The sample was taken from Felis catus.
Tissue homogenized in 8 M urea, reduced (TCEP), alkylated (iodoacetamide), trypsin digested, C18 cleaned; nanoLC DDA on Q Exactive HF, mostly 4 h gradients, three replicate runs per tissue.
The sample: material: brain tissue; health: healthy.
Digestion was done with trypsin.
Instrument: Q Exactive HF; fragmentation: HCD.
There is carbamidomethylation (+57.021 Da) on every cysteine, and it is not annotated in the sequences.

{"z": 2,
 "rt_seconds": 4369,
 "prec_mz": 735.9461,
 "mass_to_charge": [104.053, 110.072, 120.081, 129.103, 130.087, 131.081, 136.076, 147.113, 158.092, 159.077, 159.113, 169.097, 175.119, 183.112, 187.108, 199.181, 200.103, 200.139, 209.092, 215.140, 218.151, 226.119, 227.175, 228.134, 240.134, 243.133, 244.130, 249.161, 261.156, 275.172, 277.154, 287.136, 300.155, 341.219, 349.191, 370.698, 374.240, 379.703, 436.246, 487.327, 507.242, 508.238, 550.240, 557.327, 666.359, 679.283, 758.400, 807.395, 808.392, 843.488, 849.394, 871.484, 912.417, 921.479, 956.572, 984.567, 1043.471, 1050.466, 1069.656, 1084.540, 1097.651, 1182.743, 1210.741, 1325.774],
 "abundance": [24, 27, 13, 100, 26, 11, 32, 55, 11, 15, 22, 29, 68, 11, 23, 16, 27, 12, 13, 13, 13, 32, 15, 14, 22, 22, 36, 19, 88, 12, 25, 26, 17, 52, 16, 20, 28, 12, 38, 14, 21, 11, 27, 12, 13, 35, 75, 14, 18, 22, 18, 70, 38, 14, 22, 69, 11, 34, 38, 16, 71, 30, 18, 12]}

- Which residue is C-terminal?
  The residue is lysine (K).

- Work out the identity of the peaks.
  147.11 (y1 +K); 261.16 (y2 +N); 374.24 (y3 +I); 487.33 (y4 +L); 557.33 (b5); 758.40 (b7 +SN); 379.70 (b7++); 871.48 (b8 +I); 436.25 (b8++); 984.57 (b9 +L); 1097.65 (b10 +L); 1210.74 (b11 +I); 129.10 (y1-H2O); 130.09 (y1-NH3); 244.13 (y2-NH3); 370.70 (b7-H2O++); 843.49 (a8); 956.57 (a9); 1069.66 (a10); 1182.74 (a11); 341.22 (int(NIL)); 104.05 (immonium M)

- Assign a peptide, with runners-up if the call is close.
  1. RAVMVSNILLINK 0.99
Another precursor seems to contribute: TAIHTAAMDMLGGSGIESQCR (3+), giving 175.12 (y1); 550.24 (y4); 666.36 (b7); 679.28 (y5); 849.39 (y7); 1043.47 (b10); 1050.47 (y10)